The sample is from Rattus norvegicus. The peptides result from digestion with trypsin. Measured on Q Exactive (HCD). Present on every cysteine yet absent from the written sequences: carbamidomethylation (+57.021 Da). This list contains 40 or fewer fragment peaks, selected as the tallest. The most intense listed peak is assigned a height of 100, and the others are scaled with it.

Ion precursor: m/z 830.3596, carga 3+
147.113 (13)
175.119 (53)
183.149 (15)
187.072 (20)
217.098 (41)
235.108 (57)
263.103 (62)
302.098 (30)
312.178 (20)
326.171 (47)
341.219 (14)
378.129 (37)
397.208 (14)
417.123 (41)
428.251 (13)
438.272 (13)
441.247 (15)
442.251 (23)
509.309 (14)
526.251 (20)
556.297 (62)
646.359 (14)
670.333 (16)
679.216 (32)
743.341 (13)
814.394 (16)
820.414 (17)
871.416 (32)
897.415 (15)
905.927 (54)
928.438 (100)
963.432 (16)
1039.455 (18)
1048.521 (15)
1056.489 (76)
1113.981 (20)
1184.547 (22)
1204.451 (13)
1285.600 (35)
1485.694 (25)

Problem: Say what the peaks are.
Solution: 175.119 = y1, 312.178 = y2, 556.297 = y4, 670.333 = y5, 814.394 = y7, 871.416 = y8, 928.438 = y9, 1056.489 = y10, 1184.547 = y11, 1285.600 = y12, 1485.694 = y14, 743.341 = y14^2+, 905.927 = y17^2+, 963.432 = y18^2+, 1113.981 = y21^2+, 263.103 = b2, 378.129 = b3, 679.216 = b6, 1204.451 = b11, 1039.455 = y10-17, 897.415 = y17-17^2+, 235.108 = a2, 187.072 = GE internal, 302.098 = DGE internal, 326.171 = DPL internal, 397.208 = PLDA internal, 417.123 = DDGE internal, 526.251 = PLDAE internal

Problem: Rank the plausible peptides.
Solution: FDDGEDPLDAETQQGGGSNPFHR
Probability correct: 0.99

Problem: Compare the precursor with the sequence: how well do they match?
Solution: From the calculated m/z, 830.3582, an error of +1.7 ppm follows.

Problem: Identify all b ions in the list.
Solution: b2, b3, b6 and b11.

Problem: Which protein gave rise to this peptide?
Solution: DnaJ homolog subfamily C member 3 (Dnajc3, Q9R0T3), residues 458 to 480.